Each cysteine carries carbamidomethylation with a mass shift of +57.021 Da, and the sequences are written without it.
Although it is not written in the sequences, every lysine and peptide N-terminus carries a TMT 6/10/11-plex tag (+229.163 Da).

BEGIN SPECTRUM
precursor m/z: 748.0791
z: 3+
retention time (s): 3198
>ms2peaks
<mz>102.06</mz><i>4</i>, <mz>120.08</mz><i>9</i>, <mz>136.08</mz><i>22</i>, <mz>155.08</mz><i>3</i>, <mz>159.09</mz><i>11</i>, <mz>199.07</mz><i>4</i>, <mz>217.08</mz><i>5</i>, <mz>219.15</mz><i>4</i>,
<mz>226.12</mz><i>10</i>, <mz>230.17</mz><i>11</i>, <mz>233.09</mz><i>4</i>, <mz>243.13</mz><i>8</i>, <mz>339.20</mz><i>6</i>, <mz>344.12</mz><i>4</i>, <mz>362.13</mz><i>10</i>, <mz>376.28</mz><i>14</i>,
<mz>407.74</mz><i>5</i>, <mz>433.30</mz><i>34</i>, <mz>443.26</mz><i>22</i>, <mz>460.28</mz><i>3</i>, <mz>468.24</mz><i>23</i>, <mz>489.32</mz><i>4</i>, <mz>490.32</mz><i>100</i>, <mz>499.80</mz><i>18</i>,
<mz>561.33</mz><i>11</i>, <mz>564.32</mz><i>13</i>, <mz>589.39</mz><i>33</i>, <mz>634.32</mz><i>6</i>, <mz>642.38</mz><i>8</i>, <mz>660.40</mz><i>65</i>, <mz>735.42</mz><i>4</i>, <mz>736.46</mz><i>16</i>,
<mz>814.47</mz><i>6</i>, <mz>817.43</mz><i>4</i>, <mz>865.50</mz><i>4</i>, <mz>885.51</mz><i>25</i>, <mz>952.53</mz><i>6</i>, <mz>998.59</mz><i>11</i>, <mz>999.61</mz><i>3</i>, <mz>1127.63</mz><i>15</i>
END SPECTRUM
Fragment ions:
mz,ion
376.28,y1+
433.30,y2+
490.32,y3+
589.39,y4+
736.46,y5+
865.50,y6+
952.53,y7+
460.28,b2+
561.33,b3+
660.40,b4+
814.47,b6+
885.51,b7+
998.59,b8+
1127.63,b9+
642.38,b4-H2O+
155.08,PG internal
199.07,SE-H2O internal
217.08,SE internal
226.12,PGA internal
243.13,LE internal
339.20,PGAL internal
468.24,PGALE internal
102.06,imm. E
120.08,imm. F
136.08,imm. Y
230.17,tag ion
Likeliest peptide: MVTVPGALEYSEFVGGK
Probability correct: 0.99
Other candidates: none close
Modifications: only the fixed ones
Molecular formula: C97[13C]8H166N20[15N]2O29S
Monoisotopic mass: 2241.2121 Da
Source protein: Trk system potassium uptake protein TrkA (trkA, A0A6P1ZLZ6)
Precursor neutral mass: 2241.215 Da

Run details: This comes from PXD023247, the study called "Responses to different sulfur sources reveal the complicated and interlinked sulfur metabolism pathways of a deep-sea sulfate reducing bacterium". The sample was obtained from Oceanidesulfovibrio marinus. Recorded for this sample: run type: fraction series; strain: CS1; material: cells. The proteins underwent trypsin digestion. Data were collected with HCD fragmentation on Q Exactive Plus.